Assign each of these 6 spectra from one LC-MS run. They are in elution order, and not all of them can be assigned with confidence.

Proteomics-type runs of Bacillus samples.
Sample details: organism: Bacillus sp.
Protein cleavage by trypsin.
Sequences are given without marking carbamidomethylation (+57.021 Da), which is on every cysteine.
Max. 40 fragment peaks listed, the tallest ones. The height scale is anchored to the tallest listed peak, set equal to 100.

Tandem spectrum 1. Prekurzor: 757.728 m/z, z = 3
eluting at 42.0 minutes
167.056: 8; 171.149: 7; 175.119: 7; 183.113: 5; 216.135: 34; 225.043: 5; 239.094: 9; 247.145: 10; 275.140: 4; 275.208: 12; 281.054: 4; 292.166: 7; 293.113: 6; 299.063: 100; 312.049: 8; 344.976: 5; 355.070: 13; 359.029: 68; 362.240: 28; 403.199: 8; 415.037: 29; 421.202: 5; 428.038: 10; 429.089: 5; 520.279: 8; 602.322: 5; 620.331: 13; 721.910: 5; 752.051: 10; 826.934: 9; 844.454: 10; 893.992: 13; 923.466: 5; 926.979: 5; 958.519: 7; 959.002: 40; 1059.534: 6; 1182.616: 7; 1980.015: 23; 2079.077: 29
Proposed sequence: KYEVM(ox)YIIRPNIDEESKK, 90%
Modifications: oxidation on M5; Bond coverage: 6 of 17; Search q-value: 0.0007; Residues whose order the peaks leave open: K1-Y2, E3-V4, M5-R9, P10-D13
Peaks accounted for: y17-CH4SO (2079.077), y3 (362.240), y16 (1980.015), y5 (620.331), y2 (275.208), p-NH3^3+ (752.051), b3-H2O (403.199), b4 (520.279), b2 (292.166), y9 (1059.534), b2-NH3 (275.140)

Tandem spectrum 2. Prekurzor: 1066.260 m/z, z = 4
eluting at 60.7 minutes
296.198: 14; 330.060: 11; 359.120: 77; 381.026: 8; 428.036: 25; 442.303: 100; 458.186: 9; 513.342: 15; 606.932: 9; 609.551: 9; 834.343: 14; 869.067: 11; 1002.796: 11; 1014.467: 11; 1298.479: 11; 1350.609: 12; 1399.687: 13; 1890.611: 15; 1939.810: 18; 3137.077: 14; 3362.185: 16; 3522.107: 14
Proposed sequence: NEDVTIVM(ox)GVNEDQFDAERHVIISNASCTTNCLAPVVK, 60%
Peaks accounted for: y4 (442.303), b3 (359.120), y5 (513.342), internal PVV (296.198), b4 (458.186)

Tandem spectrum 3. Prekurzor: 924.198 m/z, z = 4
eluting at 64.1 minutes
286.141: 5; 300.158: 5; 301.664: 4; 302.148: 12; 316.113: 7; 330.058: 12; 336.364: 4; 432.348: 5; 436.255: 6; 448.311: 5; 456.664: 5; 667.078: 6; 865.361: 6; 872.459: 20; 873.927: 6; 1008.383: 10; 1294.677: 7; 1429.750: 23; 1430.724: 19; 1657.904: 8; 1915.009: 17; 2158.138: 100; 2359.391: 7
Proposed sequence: FDSEDEAVDIANETPFGLSGAVHTSNLERGVAFAK, 60%
Peaks accounted for: y21 (2158.138), y13 (1429.750), y17^2+ (872.459), internal PFG (302.148), b9 (1008.383), internal DEA (316.113), y4 (436.255), internal AVD (286.141)

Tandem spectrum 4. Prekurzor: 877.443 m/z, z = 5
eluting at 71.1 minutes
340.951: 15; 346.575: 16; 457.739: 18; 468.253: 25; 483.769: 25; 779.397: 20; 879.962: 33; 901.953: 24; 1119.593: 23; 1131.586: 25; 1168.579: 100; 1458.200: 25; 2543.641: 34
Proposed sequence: LGIPEAEQKYLAGVSAQYESEVVYHNMKEDLEAQGIVFK, 60%
Peaks accounted for: y20^2+ (1168.579), y15^2+ (879.962), b9^2+ (483.769), y10 (1119.593), y20^3+ (779.397)

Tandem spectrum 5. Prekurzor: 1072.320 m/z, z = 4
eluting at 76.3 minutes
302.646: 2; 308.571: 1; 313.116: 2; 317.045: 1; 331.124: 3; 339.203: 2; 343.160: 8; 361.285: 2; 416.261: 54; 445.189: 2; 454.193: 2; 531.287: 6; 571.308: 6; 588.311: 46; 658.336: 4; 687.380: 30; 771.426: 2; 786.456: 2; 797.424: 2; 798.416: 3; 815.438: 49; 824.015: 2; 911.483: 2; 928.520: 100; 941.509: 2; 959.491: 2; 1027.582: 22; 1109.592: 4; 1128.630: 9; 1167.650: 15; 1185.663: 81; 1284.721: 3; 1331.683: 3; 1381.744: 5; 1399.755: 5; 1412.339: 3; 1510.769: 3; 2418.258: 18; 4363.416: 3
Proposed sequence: SIKAEEISTLIKQQIQNYQSDIEVQDVGTVIQVGDGIAR, 90%
Modifications: none; Bond coverage: 15 of 38; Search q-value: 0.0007; Residues whose order the peaks leave open: S1-E6, S8-T9, K12-D21, I22-Q25, V27-G28, G36-R39
Peaks accounted for: y9 (928.520), b11 (1185.663), y4 (416.261), y8 (815.438), y6 (588.311), y7 (687.380), y10 (1027.582), b21 (2418.258), b11-H2O (1167.650), y11 (1128.630), internal VQD (343.160), y5 (531.287), y14 (1399.755), y14-H2O (1381.744), b6 (658.336), y15-NH3 (1510.769), y8-NH3 (798.416), internal QSD (331.124), y13 (1284.721), y8-H2O (797.424), b9-H2O (941.509), y9-NH3 (911.483), b9 (959.491), b7 (771.426), internal QSD-H2O (313.116)

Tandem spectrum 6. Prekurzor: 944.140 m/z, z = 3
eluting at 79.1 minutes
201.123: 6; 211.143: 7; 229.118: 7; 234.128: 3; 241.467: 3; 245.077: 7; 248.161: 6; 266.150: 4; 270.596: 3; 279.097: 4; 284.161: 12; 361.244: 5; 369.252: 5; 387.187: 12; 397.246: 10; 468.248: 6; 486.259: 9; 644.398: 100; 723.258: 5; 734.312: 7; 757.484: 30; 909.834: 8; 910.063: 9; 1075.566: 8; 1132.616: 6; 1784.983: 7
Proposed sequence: SALDVVDDSYANGIYDEFVIPSVITK, 60%
Peaks accounted for: y6 (644.398), y7 (757.484), internal PSV (284.161), b4 (387.187), internal VIPS (397.246), b5 (486.259), internal DE (245.077), internal IP (211.143), internal LD (229.118), b5-H2O (468.248), internal LD-CO (201.123), y2 (248.161), y3 (361.244), internal PSV-H2O (266.150), internal YD (279.097)